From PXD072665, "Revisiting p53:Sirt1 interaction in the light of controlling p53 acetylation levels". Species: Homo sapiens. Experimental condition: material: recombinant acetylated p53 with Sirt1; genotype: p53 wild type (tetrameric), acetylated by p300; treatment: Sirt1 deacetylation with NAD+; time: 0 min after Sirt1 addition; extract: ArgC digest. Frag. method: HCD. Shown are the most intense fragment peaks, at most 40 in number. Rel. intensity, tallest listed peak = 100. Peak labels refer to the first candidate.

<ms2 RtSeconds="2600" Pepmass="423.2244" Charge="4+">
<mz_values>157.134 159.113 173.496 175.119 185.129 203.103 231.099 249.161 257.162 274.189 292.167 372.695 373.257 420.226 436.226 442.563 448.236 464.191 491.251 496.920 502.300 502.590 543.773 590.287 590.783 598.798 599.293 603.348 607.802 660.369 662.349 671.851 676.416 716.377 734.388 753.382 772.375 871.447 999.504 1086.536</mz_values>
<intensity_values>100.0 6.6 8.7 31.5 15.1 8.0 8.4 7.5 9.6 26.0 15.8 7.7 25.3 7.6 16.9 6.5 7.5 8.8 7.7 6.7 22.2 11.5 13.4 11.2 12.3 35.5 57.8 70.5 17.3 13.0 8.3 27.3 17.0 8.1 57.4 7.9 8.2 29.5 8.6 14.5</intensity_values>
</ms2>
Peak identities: 157.13 [a2], 175.12 [y1], 185.13 [b2], 203.10 [TE-CO internal], 231.10 [TE internal], 257.16 [y2-NH3], 274.19 [y2], 292.17 [YK internal], 373.26 [y3], 420.23 [YKQ internal], 436.23 [y7++], 448.24 [y11+++], 491.25 [y8-H2O++], 502.30 [y4], 502.59 [y12+++], 543.77 [y9++], 598.80 [y10-H2O++], 599.29 [y10-NH3++], 603.35 [y5], 607.80 [y10++], 671.85 [y11++], 716.38 [y6-H2O], 734.39 [y6], 753.38 [y12++], 871.45 [y7], 999.50 [y8], 1086.54 [y9]
Candidate: AIYKQSQHMTEVVR
ID confidence: confident
Competing matches: none found
Molecular formula: C73H120N22O22S | Theoretical neutral mass: 1688.8668 Da | Backbone bonds with an ion: 12 of 13 | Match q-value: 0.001 | Protein match: Cellular tumor antigen p53 (TP53, P04637) | Protein positions: 161-174 | Order not shown by the fragments: A1-I2